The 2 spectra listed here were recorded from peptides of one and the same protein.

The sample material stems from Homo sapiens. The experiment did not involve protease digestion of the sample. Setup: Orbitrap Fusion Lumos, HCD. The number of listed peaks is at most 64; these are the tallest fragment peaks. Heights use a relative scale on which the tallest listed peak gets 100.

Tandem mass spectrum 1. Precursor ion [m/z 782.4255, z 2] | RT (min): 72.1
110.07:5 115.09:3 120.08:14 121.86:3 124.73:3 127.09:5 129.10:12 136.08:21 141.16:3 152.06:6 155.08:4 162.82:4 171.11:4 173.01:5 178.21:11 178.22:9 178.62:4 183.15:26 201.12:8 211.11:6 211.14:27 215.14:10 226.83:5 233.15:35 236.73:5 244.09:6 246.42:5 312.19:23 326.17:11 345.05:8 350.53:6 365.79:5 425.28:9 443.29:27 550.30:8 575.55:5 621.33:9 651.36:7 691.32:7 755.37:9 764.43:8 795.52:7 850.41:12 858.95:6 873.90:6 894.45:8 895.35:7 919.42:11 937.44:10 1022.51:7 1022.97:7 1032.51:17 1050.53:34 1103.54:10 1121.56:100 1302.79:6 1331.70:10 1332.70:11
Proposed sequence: VIAEHANDSLAPITL
Conf.: 98%
Explained peaks:
  110.07 H immonium
  183.15 int(PI-CO)
  201.12 int(SL)
  211.14 int(PI)
  215.14 y2-H2O
  233.15 y2
  312.19 int(PIT)
  425.28 y4-H2O
  443.29 y4
  550.30 b5
  621.33 b6
  850.41 b8
  919.42 b9-H2O
  937.44 b9
  1032.51 b10-H2O
  1050.53 b10
  1103.54 b11-H2O
  1121.56 b11
  1331.70 b13
  1332.70 b13 M+1

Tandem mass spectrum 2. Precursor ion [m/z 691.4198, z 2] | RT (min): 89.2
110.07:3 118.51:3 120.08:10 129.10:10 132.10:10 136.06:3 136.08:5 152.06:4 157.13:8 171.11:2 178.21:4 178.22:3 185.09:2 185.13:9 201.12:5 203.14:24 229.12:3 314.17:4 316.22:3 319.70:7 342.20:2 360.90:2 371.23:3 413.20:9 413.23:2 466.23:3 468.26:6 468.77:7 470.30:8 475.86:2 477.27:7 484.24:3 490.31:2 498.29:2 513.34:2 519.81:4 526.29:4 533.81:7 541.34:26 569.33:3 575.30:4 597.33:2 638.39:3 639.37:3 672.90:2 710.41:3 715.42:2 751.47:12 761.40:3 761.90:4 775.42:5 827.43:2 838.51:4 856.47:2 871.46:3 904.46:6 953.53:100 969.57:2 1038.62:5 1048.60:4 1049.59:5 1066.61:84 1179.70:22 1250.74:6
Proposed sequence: KLEVAPISDIIAI
Conf.: 99%
Explained peaks:
  132.10 y1
  171.11 int(VA)
  185.13 y2-H2O
  201.12 int(IS)
  203.14 y2
  229.12 int(EV)
  316.22 y3
  319.70 b6++
  342.20 int(LEV)
  371.23 b3
  413.20 int(PISD)
  468.26 b9-H2O++
  468.77 b9-H2O++ M+1
  470.30 b4
  477.27 b9++
  526.29 int(PISDI)
  533.81 b10++
  541.34 b5
  638.39 b6
  639.37 int(PISDII)
  751.47 b7
  838.51 b8
  953.53 b9
  1038.62 a10
  1048.60 b10-H2O
  1049.59 b10-NH3
  1066.61 b10
  1179.70 b11
  1250.74 b12

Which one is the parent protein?
Electron transfer flavoprotein subunit alpha, mitochondrial (ETFA, P13804).

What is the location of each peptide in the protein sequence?
VIAEHANDSLAPITL (24-38), KLEVAPISDIIAI (126-138).

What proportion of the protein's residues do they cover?
28 of the 333 residues, or 8%.